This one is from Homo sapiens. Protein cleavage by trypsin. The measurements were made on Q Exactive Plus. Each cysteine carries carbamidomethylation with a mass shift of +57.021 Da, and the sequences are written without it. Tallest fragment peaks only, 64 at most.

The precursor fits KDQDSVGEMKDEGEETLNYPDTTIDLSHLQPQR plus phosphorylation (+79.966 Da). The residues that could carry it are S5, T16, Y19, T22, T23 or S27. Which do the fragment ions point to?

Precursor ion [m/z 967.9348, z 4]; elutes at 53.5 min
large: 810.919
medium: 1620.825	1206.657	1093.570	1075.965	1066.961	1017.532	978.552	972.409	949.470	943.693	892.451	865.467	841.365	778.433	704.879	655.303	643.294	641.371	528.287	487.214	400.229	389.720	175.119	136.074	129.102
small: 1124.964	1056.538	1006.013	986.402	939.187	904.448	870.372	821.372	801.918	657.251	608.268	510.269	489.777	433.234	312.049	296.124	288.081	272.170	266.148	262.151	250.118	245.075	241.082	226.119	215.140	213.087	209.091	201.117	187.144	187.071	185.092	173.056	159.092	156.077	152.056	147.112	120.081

The site that agrees with b(11)^2 at 657.251 and y(18)^2 at 1056.538 is S5 and not T16. Ion(s) y(15)^2 at 892.451, y(16)^2 at 949.470 and y(18)^2 at 1056.538: match for S5, no match for Y19. Looking at y(14)^2 at 810.919, y(15)^2 at 892.451 and y(14) at 1620.825, the match is with S5, not with T22. Result: site S5, KDQDS(ph)VGEMKDEGEETLNYPDTTIDLSHLQPQR.

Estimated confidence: confident
Fragment assignments: 136.074 = Y immonium; 175.119 = y(1); 185.092 = int PD-CO; 187.071 = int GE; 187.144 = int TL-CO; 213.087 = int PD; 215.140 = int TL; 226.119 = b(2)-H2O; 245.075 = int DE; 389.720 = y(6)^2; 400.229 = y(3); 433.234 = y(7)^2; 487.214 = b(4); 489.777 = y(8)^2; 528.287 = y(4); 608.268 = b(11)-H3PO4^2; 641.371 = y(5); 643.294 = int PDTTID; 655.303 = b(6)-H3PO4; 657.251 = b(11)^2; 704.879 = y(12)^2; 778.433 = y(6); 801.918 = y(14)-H2O^2; 810.919 = y(14)^2; 841.365 = b(8)-H3PO4; 865.467 = y(7); 892.451 = y(15)^2; 949.470 = y(16)^2; 972.409 = b(9)-H3PO4; 978.552 = y(8); 986.402 = b(17)^2; 1006.013 = y(17)^2; 1056.538 = y(18)^2; 1075.965 = b(19)-H3PO4^2; 1093.570 = y(9); 1206.657 = y(10); 1620.825 = y(14)